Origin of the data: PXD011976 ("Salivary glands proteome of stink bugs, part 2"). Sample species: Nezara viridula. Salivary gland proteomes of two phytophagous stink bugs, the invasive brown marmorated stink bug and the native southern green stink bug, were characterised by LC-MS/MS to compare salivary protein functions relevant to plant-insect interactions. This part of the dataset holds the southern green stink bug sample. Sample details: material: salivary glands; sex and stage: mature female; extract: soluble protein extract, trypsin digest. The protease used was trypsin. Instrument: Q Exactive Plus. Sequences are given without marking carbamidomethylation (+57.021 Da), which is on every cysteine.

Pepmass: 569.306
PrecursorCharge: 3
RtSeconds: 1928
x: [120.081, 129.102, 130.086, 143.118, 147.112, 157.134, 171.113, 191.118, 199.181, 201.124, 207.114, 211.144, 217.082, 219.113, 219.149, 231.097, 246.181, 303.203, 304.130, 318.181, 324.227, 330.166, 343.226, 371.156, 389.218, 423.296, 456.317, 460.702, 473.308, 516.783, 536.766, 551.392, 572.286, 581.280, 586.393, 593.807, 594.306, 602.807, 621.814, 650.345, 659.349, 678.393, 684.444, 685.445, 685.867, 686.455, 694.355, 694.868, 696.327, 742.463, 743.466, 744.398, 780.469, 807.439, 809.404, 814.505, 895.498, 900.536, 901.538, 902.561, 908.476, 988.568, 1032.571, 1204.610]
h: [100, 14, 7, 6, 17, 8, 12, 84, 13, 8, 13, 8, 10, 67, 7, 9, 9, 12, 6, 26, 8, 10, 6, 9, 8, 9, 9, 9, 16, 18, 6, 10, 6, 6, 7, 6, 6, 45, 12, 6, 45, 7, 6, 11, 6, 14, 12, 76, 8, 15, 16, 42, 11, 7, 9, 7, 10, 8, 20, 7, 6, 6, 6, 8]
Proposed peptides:
#1 AFVAIGDHN(+0.98)GHIGLGVK [near certain, 99%]
Elemental formula: C77H120N22O22; Calculated monoisotopic mass: 1704.8948 Da; Cleavages seen: 12 of 16; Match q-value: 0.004; Residues the ladder does not order: A1-F2, G6-D7, G10-H11, G13-L14
Fragment assignments:
y1 +K: 147.112
y2 +V: 246.181
y3 +G: 303.203
y5 +GL: 473.308
y6 +I: 586.393
y8 +GH: 780.469
y9 +N(+0.98): 895.498
y10^2 +H: 516.783
y12 +GD: 1204.610
y12^2: 602.807
y13^2 +I: 659.349
y14^2 +A: 694.868
y15^2 +V: 744.398
b2 +AF: 219.113
b3 +V: 318.181
b4 +A: 389.218
y1-H2O: 129.102
y1-NH3: 130.086
y12-H2O^2: 593.807
y13-H2O^2: 650.345
y14-H2O^2: 685.867
a2: 191.118
internal VA-CO: 143.118
internal VA: 171.113
imm(F): 120.081
y12-H2O^2+i: 594.306